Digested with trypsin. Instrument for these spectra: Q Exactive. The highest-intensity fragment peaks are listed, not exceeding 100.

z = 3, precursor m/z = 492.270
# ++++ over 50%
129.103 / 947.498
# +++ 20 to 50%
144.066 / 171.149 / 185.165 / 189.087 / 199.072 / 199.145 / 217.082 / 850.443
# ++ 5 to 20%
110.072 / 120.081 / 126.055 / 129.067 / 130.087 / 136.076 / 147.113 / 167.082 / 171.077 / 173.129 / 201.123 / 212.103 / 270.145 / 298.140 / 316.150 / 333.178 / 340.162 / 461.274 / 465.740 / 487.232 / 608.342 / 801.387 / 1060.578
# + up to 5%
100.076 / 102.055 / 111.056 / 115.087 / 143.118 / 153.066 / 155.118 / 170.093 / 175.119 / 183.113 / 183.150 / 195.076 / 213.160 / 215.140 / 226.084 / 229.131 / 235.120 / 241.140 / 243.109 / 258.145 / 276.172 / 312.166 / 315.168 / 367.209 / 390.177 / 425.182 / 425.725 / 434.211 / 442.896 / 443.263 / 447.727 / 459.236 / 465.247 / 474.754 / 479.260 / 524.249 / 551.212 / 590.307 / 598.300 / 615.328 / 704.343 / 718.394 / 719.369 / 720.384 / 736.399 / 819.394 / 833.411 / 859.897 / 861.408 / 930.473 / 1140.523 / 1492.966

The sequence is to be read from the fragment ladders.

Precursor at m/z 492.270 and 3+, hence neutral mass 1473.788 Da.

y series read C-terminus first; origin at water plus a proton (19.018):
y1 147.113: +128.095 = K
y? 333.178: +186.065 = a gap, perhaps W, or A + D, or E + G
y? 461.274: +128.096 = K
y? 608.342: +147.068 = F
y? 736.399: +128.057 = Q
y? 850.443: +114.044 = N
y? 947.498: +97.055 = P
y? 1060.578: +113.080 = L/I
From the end of the y ladder to the whole peptide (MH+): 414.22 = a stretch of undetermined residues

b series, N-terminal residue first, counted from a proton (1.007):
b2 217.082: +216.075 = a gap, perhaps D + T, or E + S
b3 316.150: +99.068 = V

Given the precursor mass, the b ion at 316.150 and the y ion at 1060.578 break bonds that are 99.07 apart: V

These steps get as far as <216.075>VVLPNQFK<186.065>K, leaving the gaps open. L = Leu or Ile.

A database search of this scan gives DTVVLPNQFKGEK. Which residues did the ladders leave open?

216.075 Da is DT, whose residues add up to 216.075.
186.065 Da is GE, whose residues add up to 186.064.
Peptide mass: 1473.783 Da (calculated).

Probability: 99%
What each peak is: y8 947.498, y1-18 129.103, a2 189.087, internal-VV-28 171.149, y7 850.443, internal-VV 199.145, b2-18 199.072, internal-VL-28 185.165, b2 217.082, internal-PN 212.103, b3-18 298.140, imm(F) 120.081, internal-PNQ 340.162, y1 147.113, y1-17 130.087, y3 333.178, y5 608.342, y8-17(2+) 465.740, y9 1060.578, internal-TV 201.123, y4 461.274, internal-TV-28 173.129, b3 316.150, internal-PNQF 487.232, internal-NQ 243.109, y6 736.399, internal-VL 213.160, y7(2+) 425.725, imm(E) 102.055, internal-PNQFK 615.328, y8-18(2+) 465.247, y6-17 719.369, internal-FK 276.172, y6-18 718.394, y8-17 930.473, y4-18 443.263, internal-TV-18 183.113, y2-18 258.145, internal-NQF 390.177, y7-17 833.411, y3-18 315.168